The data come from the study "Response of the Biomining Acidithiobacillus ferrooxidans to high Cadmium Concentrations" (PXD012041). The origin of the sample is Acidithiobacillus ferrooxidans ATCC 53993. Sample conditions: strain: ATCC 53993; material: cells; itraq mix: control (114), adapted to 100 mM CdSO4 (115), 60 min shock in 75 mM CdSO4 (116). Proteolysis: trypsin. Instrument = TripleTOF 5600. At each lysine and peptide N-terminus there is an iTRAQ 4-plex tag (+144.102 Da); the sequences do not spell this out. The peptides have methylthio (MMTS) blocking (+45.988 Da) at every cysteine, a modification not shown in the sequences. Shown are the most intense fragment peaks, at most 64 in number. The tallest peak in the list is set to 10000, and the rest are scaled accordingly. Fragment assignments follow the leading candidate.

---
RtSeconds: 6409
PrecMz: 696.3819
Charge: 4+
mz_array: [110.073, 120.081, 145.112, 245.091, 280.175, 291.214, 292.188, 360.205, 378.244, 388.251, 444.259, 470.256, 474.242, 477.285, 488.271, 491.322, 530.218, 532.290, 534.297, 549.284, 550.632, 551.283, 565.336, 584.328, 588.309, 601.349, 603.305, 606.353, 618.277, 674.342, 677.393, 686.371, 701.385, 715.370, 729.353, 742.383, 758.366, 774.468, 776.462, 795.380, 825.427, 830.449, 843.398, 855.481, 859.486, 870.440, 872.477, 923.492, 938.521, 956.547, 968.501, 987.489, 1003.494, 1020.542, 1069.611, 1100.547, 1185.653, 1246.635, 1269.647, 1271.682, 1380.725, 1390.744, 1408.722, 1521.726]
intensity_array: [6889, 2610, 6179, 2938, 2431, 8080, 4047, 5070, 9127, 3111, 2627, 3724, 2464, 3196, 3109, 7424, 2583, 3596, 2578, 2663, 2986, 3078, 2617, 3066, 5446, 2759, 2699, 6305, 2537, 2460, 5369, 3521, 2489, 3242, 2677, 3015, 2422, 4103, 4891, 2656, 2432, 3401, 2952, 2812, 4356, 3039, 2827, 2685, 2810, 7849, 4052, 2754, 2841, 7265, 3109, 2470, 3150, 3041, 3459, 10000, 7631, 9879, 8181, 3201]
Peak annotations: [(291.214, "y1"), (378.244, "y2"), (491.322, "y3"), (606.353, "y4"), (677.393, "y5"), (776.462, "y6"), (923.492, "y7"), (1020.542, "y8"), (360.205, "b2"), (551.283, "b8(2+)"), (1271.682, "b10"), (1408.722, "b11"), (470.256, "b11(3+)"), (825.427, "b13(2+)"), (550.632, "b13(3+)"), (1246.635, "b21(2+)"), (956.547, "y8-CH4SO"), (1390.744, "b11-H2O"), (588.309, "internal EEKG"), (742.383, "internal PEEKGG"), (110.073, "immonium H")]
Candidates:
1. NTPEEKGGIGHIQLPM[Oxidation]VADLSK | 0.99
Molecular formula: C113[13C]9H204N31[15N]3O37S
Backbone bonds with an ion: 13 of 21
Source protein: Thioredoxin peroxidase (DN052_02080, A0A2W1KHJ0)
Position in protein: 88-109
Precursor neutral mass: 2781.498 Da
Stretches of unproven order: N1-T2, P3-G8, I9-G10, I12-Q13